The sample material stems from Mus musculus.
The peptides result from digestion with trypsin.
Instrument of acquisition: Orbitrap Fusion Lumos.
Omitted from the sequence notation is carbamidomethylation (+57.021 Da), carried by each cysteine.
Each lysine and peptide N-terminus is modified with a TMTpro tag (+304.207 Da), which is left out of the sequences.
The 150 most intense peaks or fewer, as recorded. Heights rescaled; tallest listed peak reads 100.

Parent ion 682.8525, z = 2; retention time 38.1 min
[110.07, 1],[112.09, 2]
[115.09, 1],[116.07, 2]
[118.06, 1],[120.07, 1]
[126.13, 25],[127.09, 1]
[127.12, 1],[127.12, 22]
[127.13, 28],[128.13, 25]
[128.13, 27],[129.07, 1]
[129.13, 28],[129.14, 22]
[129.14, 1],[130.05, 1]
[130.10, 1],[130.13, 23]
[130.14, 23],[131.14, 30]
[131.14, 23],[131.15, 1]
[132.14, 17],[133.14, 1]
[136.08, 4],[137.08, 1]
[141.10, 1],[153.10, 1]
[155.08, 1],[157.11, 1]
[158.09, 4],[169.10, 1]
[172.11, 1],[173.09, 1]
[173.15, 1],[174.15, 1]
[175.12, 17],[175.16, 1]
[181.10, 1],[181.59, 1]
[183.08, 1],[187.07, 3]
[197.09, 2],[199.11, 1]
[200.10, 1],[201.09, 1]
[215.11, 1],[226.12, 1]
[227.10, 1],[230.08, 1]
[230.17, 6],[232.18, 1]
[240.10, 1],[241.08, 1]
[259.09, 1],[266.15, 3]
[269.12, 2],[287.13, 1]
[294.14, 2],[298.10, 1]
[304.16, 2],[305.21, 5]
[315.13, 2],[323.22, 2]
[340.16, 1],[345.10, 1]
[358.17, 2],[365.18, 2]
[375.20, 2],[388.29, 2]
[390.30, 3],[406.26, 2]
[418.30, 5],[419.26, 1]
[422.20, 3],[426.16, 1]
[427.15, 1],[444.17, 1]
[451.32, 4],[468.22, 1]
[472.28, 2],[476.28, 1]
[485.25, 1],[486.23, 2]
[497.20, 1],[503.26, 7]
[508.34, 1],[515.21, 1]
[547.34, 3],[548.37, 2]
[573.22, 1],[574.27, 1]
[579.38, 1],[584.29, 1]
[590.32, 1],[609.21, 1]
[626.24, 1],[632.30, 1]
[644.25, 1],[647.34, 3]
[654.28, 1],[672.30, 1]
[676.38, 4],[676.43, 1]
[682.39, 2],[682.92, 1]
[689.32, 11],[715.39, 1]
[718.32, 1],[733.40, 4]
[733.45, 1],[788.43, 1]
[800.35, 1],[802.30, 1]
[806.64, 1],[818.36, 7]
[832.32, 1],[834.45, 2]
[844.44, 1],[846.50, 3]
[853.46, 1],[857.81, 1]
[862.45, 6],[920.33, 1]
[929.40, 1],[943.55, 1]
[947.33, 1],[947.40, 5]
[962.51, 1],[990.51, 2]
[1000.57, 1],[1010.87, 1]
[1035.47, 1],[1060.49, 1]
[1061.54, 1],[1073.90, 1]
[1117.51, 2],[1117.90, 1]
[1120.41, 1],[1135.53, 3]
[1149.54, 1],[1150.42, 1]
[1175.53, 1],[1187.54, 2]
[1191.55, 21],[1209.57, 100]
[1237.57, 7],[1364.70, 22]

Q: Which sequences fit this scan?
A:
1. IEEGEQAER | high

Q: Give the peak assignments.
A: 175.12 (y(1)), 304.16 (y(2)), 375.20 (y(3)), 503.26 (y(4)), 632.30 (y(5)), 689.32 (y(6)), 818.36 (y(7)), 947.40 (y(8)), 418.30 (b(1)), 547.34 (b(2)), 676.38 (b(3)), 733.40 (b(4)), 862.45 (b(5)), 990.51 (b(6)), 1061.54 (b(7)), 157.11 (y(1)-H2O), 158.09 (y(1)-NH3), 287.13 (y(2)-NH3), 358.17 (y(3)-NH3), 485.25 (y(4)-H2O), 486.23 (y(4)-NH3), 672.30 (y(6)-NH3), 800.35 (y(7)-H2O), 929.40 (y(8)-H2O), 715.39 (b(4)-H2O), 844.44 (b(5)-H2O), 390.30 (a(1)), 834.45 (a(5)), 962.51 (a(6)), 1364.70 (precursor), 315.13 (int(GEQ)), 444.17 (int(EGEQ)), 112.09 (Imm-R-NH3), 305.21 (cleaved tag), 126.13 (tag reporter), 127.12 (tag reporter), 127.12 (tag reporter), 127.13 (tag reporter), 128.13 (tag reporter), 128.13 (tag reporter), 129.13 (tag reporter), 129.14 (tag reporter), 129.14 (tag reporter), 130.13 (tag reporter), 130.14 (tag reporter), 131.14 (tag reporter), 131.14 (tag reporter), 131.15 (tag reporter), 132.14 (tag reporter), 133.14 (tag reporter)

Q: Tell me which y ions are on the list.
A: y1, y2, y3, y4, y5, y6, y7 and y8.

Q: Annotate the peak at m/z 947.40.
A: Identity of m/z 947.40: y(8) - the last 8 residues (EEGEQAER), charge 1+.

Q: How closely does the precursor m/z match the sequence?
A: The error is 0.0 ppm, given a calculated m/z of 682.8525.

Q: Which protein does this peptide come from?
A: ERO1-like protein alpha (Ero1a, Q4FJZ3), residues 127 to 135.